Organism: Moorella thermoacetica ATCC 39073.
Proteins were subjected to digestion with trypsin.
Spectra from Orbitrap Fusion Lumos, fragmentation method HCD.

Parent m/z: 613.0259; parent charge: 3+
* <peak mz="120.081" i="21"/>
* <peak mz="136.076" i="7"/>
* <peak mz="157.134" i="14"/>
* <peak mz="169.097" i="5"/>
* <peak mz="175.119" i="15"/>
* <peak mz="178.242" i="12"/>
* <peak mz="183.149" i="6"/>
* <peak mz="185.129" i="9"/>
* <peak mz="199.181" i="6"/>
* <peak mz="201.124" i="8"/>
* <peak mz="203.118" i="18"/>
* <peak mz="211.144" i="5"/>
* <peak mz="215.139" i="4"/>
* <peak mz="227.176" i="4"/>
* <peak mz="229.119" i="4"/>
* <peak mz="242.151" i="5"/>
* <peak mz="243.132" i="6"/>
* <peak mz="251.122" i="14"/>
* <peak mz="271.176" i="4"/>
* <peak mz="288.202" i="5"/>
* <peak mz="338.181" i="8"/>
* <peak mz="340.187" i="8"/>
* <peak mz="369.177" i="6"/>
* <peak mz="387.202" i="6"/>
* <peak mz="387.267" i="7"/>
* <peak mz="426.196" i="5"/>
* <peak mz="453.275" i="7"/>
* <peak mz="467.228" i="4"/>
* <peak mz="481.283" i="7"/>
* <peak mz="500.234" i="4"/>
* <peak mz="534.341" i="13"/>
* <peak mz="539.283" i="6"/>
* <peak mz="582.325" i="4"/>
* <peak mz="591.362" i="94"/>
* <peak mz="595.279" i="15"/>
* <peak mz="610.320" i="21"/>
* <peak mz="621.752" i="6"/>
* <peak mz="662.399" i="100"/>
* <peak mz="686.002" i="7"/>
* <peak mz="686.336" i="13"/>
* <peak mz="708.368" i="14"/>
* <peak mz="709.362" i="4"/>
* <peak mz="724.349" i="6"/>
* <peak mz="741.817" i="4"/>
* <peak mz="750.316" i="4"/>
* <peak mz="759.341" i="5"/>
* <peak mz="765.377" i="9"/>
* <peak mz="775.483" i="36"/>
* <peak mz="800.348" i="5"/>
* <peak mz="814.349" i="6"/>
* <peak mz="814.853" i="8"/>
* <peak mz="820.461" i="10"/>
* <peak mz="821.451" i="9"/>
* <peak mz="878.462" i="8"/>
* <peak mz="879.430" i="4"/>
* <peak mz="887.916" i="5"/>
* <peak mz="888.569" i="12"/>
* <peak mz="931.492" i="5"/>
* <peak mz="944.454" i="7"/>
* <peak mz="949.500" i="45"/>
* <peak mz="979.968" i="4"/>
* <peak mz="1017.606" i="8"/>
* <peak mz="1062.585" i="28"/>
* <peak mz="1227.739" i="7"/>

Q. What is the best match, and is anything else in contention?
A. ALGPAAEPLELLAGFVLR
ID confidence: 0.99

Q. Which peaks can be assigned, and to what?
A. {"120.081": "imm(F)", "157.134": "a(2)", "169.097": "internal-PA", "175.119": "y(1)", "183.149": "internal-PL-CO", "185.129": "b(2)", "199.181": "internal-LL-CO", "211.144": "internal-PL", "215.139": "internal-LE-CO", "227.176": "internal-LL", "242.151": "b(3)", "243.132": "internal-LE", "271.176": "y(2)-NH3", "288.202": "y(2)", "340.187": "internal-EPL", "369.177": "internal-PAAE", "387.267": "y(3)", "453.275": "internal-PLEL", "481.283": "b(6)", "534.341": "y(4)", "582.325": "a(7)", "591.362": "y(5)", "610.320": "b(7)", "662.399": "y(6)", "775.483": "y(7)", "820.461": "b(9)", "888.569": "y(8)", "931.492": "b(10)-H2O", "949.500": "b(10)", "1017.606": "y(9)", "1062.585": "b(11)", "1227.739": "y(11)"}